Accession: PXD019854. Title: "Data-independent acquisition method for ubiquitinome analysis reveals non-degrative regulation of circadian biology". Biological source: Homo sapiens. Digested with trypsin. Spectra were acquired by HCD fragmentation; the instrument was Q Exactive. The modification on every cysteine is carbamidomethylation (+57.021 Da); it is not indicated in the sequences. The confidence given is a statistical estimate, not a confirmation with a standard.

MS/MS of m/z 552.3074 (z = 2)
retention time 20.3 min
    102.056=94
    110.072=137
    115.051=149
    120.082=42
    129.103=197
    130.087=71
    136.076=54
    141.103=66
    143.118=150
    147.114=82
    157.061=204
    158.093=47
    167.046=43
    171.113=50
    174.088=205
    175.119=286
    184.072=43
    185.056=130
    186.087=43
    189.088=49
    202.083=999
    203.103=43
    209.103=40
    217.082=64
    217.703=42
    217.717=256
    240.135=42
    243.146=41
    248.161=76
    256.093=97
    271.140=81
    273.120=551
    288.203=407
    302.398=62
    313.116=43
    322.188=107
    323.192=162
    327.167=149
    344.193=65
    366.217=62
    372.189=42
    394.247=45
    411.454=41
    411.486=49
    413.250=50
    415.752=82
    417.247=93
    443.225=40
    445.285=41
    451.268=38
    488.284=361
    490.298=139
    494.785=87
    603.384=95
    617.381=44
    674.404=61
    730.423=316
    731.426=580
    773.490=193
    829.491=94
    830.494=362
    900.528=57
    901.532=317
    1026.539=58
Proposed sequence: NSEGLLK[GG]TK (99%)
Formula: C46H82N14O17 | Mass error: +1.8 ppm | Matched intensity: 27% | Cleavages seen: 6 of 8 | Protein: Beclin 1-associated autophagy-related key regulator (ATG14, Q6ZNE5) | Species: Homo sapiens | Precursor neutral mass: 1102.600 Da | Residues the ladder does not order: N1-S2, G4-L5
Explained peaks: {"102.056": "imm E", "129.103": "y1-H2O+", "130.087": "y1-NH3+", "147.114": "y1+", "174.088": "a2+", "184.072": "b2-H2O+", "185.056": "b2-NH3+", "202.083": "b2+", "248.161": "y2+", "313.116": "b3-H2O+", "490.298": "y3+", "603.384": "y4+", "773.490": "y6+"}